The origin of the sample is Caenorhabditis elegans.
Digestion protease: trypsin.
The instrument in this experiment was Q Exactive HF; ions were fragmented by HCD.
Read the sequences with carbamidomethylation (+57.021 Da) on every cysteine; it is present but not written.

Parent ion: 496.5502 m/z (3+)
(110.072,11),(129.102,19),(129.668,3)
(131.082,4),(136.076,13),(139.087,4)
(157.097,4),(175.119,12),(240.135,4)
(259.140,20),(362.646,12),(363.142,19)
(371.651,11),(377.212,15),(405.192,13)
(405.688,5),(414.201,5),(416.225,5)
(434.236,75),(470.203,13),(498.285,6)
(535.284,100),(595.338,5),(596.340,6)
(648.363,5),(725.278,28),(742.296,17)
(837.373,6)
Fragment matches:
mz,ion
175.119,y1 +R
377.212,y3 +TT
434.236,y4 +G
535.284,y5 +T
648.363,y6 +I
259.140,y2-NH3
416.225,y4-H2O
240.135,b2-NH3
742.296,b7-H3PO4
371.651,b7-H3PO4++
Best hit: QKDDAS(+79.97)DITGTTR
Chance of being right: 90%
PTMs: phosphorylation on S6; Elemental formula: C55H95N18O28P; Theoretical neutral mass: 1486.6301 Da; Cleavages seen: 5 of 12; Protein's organism: Caenorhabditis elegans; Measured neutral mass: 1486.629 Da; Order not fixed by the main ion series: Q1-D7